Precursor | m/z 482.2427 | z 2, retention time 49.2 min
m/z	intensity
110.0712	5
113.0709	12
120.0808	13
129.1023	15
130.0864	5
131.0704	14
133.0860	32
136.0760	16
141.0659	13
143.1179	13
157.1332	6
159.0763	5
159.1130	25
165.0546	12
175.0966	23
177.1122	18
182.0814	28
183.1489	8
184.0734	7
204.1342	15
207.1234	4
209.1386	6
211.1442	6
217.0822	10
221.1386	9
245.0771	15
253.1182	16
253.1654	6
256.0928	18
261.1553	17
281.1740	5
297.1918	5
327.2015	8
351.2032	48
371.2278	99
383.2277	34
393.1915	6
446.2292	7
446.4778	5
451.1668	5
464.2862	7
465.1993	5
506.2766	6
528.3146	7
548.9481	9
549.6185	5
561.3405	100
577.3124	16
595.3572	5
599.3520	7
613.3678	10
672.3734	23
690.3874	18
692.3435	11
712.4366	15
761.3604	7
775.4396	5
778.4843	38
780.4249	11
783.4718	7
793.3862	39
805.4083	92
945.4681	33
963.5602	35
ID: GTDEPIFGK
Probability: 0.99
Chemical formula: C43H66N10O15
Calculated mass: 962.4709 Da
Error: -0.1 ppm
Bond coverage: 6 of 8
Measured neutral mass: 962.471 Da
Order taken from the database: G1-T2, G8-K9
Fragment annotation: 561.3405 (y5); 805.4083 (y7); 351.2032 (y3); 672.3734 (y6-H2O); 256.0928 (b3-H2O); 690.3874 (y6); 129.1023 (y1-H2O); 204.1342 (y2); 141.0659 (b2-H2O); 120.0808 (imm F); 464.2862 (y4); 281.1740 (y5²⁺); 159.0763 (b2); 130.0864 (y1-NH3)

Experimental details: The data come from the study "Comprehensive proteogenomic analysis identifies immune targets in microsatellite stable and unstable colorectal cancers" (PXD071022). Species of origin: Homo sapiens. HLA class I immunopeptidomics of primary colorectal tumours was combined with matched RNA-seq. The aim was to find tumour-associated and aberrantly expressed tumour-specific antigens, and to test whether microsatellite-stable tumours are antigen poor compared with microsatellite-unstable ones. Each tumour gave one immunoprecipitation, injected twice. The sample: material: primary tumor tissue (colon); clinical group: colorectal adenocarcinoma; extract: HLA class I peptides (W6/32 immunoprecipitation). Keep in mind that nobody digested this sample with a protease before measuring it. Tandem mass spectra were obtained on Orbitrap Ascend.